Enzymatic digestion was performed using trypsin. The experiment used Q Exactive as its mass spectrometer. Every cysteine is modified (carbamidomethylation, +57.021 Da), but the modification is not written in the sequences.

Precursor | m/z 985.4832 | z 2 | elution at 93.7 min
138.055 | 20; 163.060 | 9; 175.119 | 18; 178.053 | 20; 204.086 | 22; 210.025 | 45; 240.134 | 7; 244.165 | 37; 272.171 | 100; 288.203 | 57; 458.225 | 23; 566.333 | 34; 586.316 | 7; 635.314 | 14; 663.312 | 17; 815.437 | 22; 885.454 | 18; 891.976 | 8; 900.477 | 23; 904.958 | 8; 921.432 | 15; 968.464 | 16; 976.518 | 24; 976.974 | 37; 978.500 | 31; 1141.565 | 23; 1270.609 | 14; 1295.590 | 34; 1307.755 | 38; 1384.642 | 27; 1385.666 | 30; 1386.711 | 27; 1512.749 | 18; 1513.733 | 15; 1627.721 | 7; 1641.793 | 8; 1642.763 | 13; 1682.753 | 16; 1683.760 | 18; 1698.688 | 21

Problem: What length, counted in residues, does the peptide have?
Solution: 16 residues in total.

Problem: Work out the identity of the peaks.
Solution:
175.119	y(1) +R
288.203	y(2) +L
815.437	y(7)
978.500	y(8) +Y
1141.565	y(9) +Y
1270.609	y(10) +E
1384.642	y(11) +N
1512.749	y(12) +K
1641.793	y(13) +E
885.454	y(14)²⁺ +K
458.225	b(4)
586.316	b(5) +K
1682.753	b(14)
976.974	prec-NH3²⁺
1683.760	b(14) iso1

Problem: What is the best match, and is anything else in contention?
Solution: AEKEKNEYYGQLNDLR (99%)

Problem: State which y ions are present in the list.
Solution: y1, y2, y7, y8, y9, y10, y11, y12, y13 and y14.